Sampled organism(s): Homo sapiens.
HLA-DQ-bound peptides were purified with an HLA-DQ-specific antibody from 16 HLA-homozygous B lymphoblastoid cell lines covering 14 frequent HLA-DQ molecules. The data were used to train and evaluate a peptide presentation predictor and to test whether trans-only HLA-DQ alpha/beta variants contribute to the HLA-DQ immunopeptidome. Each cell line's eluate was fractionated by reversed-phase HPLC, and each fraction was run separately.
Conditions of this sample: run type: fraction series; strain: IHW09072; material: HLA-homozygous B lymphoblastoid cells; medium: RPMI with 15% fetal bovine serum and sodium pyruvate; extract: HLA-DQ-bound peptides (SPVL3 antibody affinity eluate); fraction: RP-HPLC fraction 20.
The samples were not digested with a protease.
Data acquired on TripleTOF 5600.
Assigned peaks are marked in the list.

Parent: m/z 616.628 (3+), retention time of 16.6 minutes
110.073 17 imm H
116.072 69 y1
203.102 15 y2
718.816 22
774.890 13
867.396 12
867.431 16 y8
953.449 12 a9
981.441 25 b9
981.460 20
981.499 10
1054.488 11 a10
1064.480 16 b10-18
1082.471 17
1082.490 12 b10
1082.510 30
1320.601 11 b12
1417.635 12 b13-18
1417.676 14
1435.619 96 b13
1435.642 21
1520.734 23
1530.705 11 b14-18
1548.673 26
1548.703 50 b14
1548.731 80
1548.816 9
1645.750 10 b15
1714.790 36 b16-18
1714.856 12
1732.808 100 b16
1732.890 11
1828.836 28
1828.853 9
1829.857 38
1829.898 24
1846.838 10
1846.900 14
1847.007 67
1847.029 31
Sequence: SGERFTCTVTHTDLPSP
Estimated confidence: probable, 90%
Mods: none
Calculated monoisotopic mass: 1846.8520 Da
Precursor neutral mass: 1846.862 Da
Residues the ladder does not order: S1-V9, H11-T12